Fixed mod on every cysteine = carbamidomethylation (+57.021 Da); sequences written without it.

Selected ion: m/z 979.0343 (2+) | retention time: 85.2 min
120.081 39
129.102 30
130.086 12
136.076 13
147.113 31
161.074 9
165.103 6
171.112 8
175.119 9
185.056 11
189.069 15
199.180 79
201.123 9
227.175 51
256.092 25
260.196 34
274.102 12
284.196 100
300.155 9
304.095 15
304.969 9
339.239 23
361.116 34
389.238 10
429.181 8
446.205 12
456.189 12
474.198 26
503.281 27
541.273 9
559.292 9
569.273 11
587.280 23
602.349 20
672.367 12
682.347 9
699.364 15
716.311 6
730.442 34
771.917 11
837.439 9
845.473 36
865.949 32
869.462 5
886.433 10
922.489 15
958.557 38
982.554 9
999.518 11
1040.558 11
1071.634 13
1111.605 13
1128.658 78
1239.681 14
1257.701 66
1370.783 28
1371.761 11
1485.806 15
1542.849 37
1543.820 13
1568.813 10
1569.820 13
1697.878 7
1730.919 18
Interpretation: LLGMGDIEGLIDKVNELK
Confidence: 99%
Elemental formula: C86H149N21O28S; Matched intensity: 75%; Cleavages seen: 17 of 17; Order not fixed by the main ion series: none
Ions assigned: y1 = 147.113, y2 = 260.196, y3 = 389.238, y4 = 503.281, y5 = 602.349, y6 = 730.442, y7 = 845.473, y8 = 958.557, y9 = 1071.634, y10 = 1128.658, y11 = 1257.701, y12 = 1370.783, y13 = 1485.806, y14 = 1542.849, y14 2+ = 771.917, y15 2+ = 837.439, y16 2+ = 865.949, y17 2+ = 922.489, b2 = 227.175, b3 = 284.196, b6 = 587.280, b9 = 886.433, b10 = 999.518, b15 = 1568.813, b16 = 1697.878, y1-H2O = 129.102, y1-NH3 = 130.086, y11-H2O = 1239.681, b6-H2O = 569.273, b7-H2O = 682.347, a2 = 199.180, a6 = 559.292, internal-GM-CO = 161.074, internal-LG = 171.112, internal-GM = 189.069, internal-IEG = 300.155, internal-MGD = 304.095, internal-GMGD = 361.116, b15 isotope = 1569.820

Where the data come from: Taxonomy: Mus musculus. Experimental condition: material: male germ cells; fraction: fraction 4. Proteins were cut into peptides with trypsin. Fragmentation: HCD; instrument: Q Exactive HF.